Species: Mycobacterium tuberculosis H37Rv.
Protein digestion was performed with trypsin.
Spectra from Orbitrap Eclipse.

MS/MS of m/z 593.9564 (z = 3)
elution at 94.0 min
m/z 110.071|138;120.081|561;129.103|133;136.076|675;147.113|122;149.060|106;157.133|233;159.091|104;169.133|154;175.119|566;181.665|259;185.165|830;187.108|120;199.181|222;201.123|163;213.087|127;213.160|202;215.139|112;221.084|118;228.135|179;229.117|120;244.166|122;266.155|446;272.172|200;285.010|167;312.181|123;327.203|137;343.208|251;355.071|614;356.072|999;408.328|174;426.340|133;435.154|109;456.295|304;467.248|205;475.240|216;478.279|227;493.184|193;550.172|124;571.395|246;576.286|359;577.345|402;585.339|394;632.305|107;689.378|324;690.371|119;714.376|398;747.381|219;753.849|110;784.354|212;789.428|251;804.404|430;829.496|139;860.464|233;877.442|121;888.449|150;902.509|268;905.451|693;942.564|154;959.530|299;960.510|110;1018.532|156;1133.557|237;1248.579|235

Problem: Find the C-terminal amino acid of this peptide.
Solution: R, arginine.

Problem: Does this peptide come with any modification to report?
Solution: None to report.

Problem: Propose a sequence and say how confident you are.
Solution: LVDGFDDLTDITYHR (99%)

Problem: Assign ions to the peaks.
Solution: 110.071: immonium H; 120.081: immonium F; 136.076: immonium Y; 175.119: y1; 185.165: a2; 213.160: b2; 312.181: y2; 435.154: internal DGFD; 475.240: y3; 576.286: y4; 689.378: y5; 784.354: y13++; 804.404: y6; 905.451: y7; 1018.532: y8; 1133.557: y9; 1248.579: y10

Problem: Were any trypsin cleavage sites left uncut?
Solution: No, none.

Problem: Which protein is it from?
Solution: 1,4-dihydroxy-2-naphthoyl-CoA synthase (menB, P9WNP5), residues 27 to 41.

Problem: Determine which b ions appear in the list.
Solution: b2.

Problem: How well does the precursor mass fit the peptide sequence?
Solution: The m/z should be 593.9565 in theory, so the error is -0.1 ppm.